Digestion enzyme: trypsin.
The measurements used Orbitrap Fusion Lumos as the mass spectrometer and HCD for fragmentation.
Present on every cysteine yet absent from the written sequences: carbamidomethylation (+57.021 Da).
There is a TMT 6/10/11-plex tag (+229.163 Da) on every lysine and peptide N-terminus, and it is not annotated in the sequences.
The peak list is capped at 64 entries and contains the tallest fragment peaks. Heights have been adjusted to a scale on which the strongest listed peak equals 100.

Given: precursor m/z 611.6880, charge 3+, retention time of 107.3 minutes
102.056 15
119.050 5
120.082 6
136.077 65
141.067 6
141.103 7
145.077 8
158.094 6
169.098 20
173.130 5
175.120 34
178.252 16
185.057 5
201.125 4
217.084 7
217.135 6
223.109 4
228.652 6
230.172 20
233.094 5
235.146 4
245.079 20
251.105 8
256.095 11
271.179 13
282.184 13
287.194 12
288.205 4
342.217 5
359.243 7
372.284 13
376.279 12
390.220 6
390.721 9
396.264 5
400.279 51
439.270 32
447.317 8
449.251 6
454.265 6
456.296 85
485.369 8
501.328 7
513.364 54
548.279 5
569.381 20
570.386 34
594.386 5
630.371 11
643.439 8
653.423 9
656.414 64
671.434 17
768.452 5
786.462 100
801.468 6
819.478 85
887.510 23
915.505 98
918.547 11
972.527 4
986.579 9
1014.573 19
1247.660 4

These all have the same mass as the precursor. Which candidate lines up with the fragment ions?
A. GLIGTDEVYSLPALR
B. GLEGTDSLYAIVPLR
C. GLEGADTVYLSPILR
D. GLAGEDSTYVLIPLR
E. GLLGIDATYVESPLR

Candidate A, GLIGTDEVYSLPALR. Matched b and y ions by option: 17 for A, 4 for B, 5 for C, 4 for D and 6 for E.

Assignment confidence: 99%
Fragment matches:
b6: 786.462
b7: 915.505
y4: 456.296
y7: 819.478
immonium Y: 136.077
y6: 656.414
b3: 513.364
b2: 400.279
b4: 570.386
y1: 175.120
y4-NH3: 439.270
a7: 887.510
y5: 569.381
int(DE): 245.079
int(PA): 169.098
intact tag: 230.172
b8: 1014.573
b5: 671.434
immonium E: 102.056
y2-NH3: 271.179
a2: 372.284
int(LPA): 282.184
b1: 287.194
y8: 918.547
a8: 986.579
b5-H2O: 653.423
a3: 485.369
a5: 643.439
int(YS): 251.105
int(TD): 217.084
int(PA-CO): 141.103
y3: 359.243
y1-NH3: 158.094
y4++: 228.652
y7-H2O: 801.468
int(SL-CO): 173.130
int(YS-H2O): 233.094
y3-NH3: 342.217
b6-H2O: 768.452
int(YS-CO): 223.109
y2: 288.205
int(SL): 201.125